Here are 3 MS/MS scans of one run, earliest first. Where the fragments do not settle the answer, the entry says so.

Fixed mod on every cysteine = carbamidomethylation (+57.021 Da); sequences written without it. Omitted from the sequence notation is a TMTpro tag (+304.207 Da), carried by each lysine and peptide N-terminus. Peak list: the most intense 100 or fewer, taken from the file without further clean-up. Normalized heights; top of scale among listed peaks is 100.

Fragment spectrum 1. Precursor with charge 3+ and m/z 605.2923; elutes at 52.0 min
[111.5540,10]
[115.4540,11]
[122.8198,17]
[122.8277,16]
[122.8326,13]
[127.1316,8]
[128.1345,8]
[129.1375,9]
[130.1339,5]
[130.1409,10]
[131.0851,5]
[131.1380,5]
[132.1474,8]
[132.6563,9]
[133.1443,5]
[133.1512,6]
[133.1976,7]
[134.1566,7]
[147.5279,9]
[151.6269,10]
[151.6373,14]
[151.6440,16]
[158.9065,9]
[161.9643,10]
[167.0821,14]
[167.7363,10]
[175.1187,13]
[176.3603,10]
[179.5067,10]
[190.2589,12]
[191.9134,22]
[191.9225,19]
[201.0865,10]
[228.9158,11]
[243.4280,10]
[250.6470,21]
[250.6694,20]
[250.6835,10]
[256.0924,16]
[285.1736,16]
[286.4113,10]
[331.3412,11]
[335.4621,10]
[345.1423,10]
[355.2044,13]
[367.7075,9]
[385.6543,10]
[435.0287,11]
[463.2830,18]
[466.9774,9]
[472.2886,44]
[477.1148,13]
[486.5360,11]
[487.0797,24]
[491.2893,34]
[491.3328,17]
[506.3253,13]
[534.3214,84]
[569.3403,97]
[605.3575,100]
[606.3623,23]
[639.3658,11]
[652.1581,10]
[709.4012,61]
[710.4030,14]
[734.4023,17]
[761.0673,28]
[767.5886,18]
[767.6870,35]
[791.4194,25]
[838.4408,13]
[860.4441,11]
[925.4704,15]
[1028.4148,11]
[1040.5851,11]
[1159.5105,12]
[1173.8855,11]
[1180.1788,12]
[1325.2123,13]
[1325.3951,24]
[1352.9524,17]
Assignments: 569.3403 is y5; 534.3214 is b3; 709.4012 is y7-98; 472.2886 is y4; 791.4194 is b6; 463.2830 is b2; 734.4023 is b5; 285.1736 is y5(2+); 925.4704 is y9-98; 710.4030 is y7-98 13C; 175.1187 is y1; 838.4408 is y8-98; 355.2044 is y7-98(2+); 506.3253 is a3; 860.4441 is b7-18; 345.1423 is internal AEGS; 130.1409 is tag reporter; 129.1375 is tag reporter; 132.1474 is tag reporter; 127.1316 is tag reporter; 128.1345 is tag reporter; 134.1566 is tag reporter; 133.1512 is tag reporter; 133.1443 is tag reporter; 130.1339 is tag reporter; 131.1380 is tag reporter
Proposed sequence: ASAAEGSEAS(ph)PPSLR [99%]
Elemental formula: C66[13C]7H122N19[15N]2O30P
Theoretical neutral mass: 1812.8580 Da
Protein match: Kelch repeat and BTB domain-containing protein 11 (Kbtbd11, Q8BNW9)

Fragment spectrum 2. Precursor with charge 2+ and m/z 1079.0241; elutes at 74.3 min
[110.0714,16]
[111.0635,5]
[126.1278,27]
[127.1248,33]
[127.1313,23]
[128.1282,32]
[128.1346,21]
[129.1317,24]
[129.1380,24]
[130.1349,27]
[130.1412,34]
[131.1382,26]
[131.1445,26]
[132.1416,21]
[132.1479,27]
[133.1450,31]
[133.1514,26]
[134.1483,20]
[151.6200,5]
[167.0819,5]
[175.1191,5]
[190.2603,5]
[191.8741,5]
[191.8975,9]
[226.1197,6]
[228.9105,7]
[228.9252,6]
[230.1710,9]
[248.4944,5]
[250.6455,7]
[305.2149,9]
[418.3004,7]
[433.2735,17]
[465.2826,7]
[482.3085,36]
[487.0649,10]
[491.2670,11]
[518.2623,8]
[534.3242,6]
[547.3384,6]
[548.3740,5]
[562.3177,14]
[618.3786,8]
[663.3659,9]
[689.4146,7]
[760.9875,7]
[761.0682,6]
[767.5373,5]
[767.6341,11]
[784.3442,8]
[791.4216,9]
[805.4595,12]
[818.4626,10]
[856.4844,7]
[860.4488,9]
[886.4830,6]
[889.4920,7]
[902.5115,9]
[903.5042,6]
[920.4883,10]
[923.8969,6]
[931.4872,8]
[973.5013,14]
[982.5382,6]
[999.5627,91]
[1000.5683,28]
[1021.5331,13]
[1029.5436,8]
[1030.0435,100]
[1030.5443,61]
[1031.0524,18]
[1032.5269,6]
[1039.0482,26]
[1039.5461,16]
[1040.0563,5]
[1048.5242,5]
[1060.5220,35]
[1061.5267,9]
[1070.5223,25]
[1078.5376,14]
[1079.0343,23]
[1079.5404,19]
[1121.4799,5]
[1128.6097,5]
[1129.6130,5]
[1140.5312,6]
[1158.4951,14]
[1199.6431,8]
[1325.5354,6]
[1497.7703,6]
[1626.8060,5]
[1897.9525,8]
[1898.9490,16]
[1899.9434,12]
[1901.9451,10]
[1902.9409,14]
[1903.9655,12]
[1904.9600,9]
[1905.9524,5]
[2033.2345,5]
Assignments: 1030.0435 is precursor-98(2+); 999.5627 is y9; 1030.5443 is precursor-98(2+) 13C; 482.3085 is y4; 1060.5220 is b7-98; 130.1412 is tag reporter; 127.1248 is tag reporter; 128.1282 is tag reporter; 133.1450 is tag reporter; 1000.5683 is y9 13C; 132.1479 is tag reporter; 130.1349 is tag reporter; 126.1278 is tag reporter; 131.1445 is tag reporter; 133.1514 is tag reporter; 131.1382 is tag reporter; 1070.5223 is precursor-17(2+); 129.1380 is tag reporter; 129.1317 is tag reporter; 1079.0343 is precursor(2+); 127.1313 is tag reporter; 132.1416 is tag reporter; 128.1346 is tag reporter; 134.1483 is tag reporter; 1079.5404 is precursor(2+) 13C; 1031.0524 is precursor-98(2+) 13C2; 433.2735 is b1; 1158.4951 is b7; 562.3177 is b2; 805.4595 is y7; 1061.5267 is b7-98 13C; 791.4216 is b4; 902.5115 is y8; 860.4488 is b5-98; 663.3659 is b3; 305.2149 is intact tag; 931.4872 is b6-98; 518.2623 is internal PPPPE; 1199.6431 is y11; 465.2826 is y4-17; 982.5382 is y9-17; 1497.7703 is y14-98; 534.3242 is a2; 1129.6130 is y10 13C; 1626.8060 is y15-98; 1128.6097 is y10
Proposed sequence: QETQS(ph)AEPPPPEPPRI [99%]
Elemental formula: C85[13C]7H147N22[15N]2O33P
Theoretical neutral mass: 2156.0476 Da
Protein match: CD99 antigen-like protein 2 (Cd99l2, Q8BIF0)

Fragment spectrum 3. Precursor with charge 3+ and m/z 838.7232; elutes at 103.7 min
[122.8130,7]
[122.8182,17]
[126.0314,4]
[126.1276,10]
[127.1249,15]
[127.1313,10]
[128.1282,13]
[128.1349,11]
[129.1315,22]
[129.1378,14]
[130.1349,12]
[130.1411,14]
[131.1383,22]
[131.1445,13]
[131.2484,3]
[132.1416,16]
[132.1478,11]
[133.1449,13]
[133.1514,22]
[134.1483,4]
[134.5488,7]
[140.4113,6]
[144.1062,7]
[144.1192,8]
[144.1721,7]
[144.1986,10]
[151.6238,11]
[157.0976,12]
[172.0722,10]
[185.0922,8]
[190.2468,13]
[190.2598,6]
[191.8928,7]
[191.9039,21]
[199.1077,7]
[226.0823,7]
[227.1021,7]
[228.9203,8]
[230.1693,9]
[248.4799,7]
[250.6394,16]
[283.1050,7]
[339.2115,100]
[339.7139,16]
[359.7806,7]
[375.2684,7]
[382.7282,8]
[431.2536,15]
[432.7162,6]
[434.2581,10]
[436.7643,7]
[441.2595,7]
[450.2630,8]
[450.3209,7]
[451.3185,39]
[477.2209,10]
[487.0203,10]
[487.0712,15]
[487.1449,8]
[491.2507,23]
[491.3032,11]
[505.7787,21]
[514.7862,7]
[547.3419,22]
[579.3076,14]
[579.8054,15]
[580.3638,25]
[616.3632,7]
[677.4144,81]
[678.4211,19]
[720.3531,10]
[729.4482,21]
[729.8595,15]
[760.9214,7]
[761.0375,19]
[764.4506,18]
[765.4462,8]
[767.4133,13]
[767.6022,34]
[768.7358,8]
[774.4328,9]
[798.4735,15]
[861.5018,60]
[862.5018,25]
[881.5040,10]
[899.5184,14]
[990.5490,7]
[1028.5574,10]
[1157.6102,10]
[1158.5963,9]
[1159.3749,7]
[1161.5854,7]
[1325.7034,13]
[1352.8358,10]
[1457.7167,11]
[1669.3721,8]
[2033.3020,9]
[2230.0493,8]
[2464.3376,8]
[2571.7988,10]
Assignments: 339.2115 is y3(2+); 677.4144 is y3; 861.5018 is y5; 451.3185 is y1; 580.3638 is y2; 862.5018 is y5 13C; 547.3419 is b2; 131.1383 is tag reporter; 133.1514 is tag reporter; 129.1315 is tag reporter; 729.4482 is b4-98; 678.4211 is y3 13C; 764.4506 is y4; 132.1416 is tag reporter; 339.7139 is y3(2+) 13C; 431.2536 is y5(2+); 127.1249 is tag reporter; 130.1411 is tag reporter; 129.1378 is tag reporter; 133.1449 is tag reporter; 128.1282 is tag reporter; 131.1445 is tag reporter; 130.1349 is tag reporter; 132.1478 is tag reporter; 128.1349 is tag reporter; 126.1276 is tag reporter; 127.1313 is tag reporter; 434.2581 is b1; 382.7282 is y4(2+); 616.3632 is b3-98; 990.5490 is y6; 134.1483 is tag reporter
Proposed sequence: ELS(ph)LS(ph)TEEGNEPSPEK [60%] or ELS(ph)LST(ph)EEGNEPSPEK [30%] or ELSLS(ph)T(ph)EEGNEPSPEK [10%]
These differ only in where the modification sits.
Protein match: Transcription factor HIVEP2 (Hivep2, Q3UHF7)

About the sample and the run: organism=Mus musculus. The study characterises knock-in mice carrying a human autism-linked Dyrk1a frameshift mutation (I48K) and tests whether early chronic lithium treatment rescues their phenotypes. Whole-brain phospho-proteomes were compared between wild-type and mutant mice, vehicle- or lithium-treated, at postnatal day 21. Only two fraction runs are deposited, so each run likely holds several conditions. Recorded for this sample: material: whole brain; time: postnatal day 21; extract: phosphopeptide immunoaffinity enrichment. Proteins were subjected to digestion with trypsin. Measured on Orbitrap Fusion (HCD).